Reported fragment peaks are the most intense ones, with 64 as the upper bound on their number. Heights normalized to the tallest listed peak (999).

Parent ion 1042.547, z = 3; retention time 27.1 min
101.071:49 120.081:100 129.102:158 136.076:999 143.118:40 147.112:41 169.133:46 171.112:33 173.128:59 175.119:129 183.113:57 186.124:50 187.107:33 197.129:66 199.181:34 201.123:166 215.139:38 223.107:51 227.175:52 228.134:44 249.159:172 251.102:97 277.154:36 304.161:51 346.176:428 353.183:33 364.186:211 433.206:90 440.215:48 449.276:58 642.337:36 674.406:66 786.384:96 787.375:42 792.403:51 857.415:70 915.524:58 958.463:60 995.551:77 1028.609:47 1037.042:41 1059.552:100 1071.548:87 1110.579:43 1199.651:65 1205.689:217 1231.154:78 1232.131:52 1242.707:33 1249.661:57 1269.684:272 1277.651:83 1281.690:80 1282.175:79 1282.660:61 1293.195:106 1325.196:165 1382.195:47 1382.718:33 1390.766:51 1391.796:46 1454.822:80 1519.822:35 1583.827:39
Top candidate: ISYISTGGGAFLEFVEGKPLPAVVM(+15.99)LEER
Confidence: 0.90
Chemical formula: C143H225N33O43S
Monoisotopic mass: 3124.6155 Da
Explained intensity: 68%
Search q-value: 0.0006
Measured neutral mass: 3124.619 Da
Order not fixed by the main ion series: I1-S2, G7-V15, G17-K18, P19-L20, P21-V23, V24-L26
Ion assignments: {"175.119": "y1", "304.161": "y2", "433.206": "y3", "792.403": "y6", "1059.552": "y9", "1269.684": "y11", "1454.822": "y13", "1583.827": "y14", "1231.154": "y23++", "1281.690": "y24++", "1325.196": "y25++", "201.123": "b2", "364.186": "b3", "995.551": "y9-CH4SO", "1205.689": "y11-CH4SO", "1293.195": "y25-CH4SO++", "183.113": "b2-H2O", "346.176": "b3-H2O", "1282.175": "b25-NH3++", "173.128": "a2", "143.118": "internal AV-CO", "171.112": "internal AV", "186.124": "internal GK", "223.107": "internal SY-CO", "249.159": "internal YI-CO", "251.102": "internal SY", "277.154": "internal YI", "120.081": "immonium F", "136.076": "immonium Y"}

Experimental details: Protease for the digest: trypsin. Mass spectrometer Q Exactive HF, fragmentation HCD.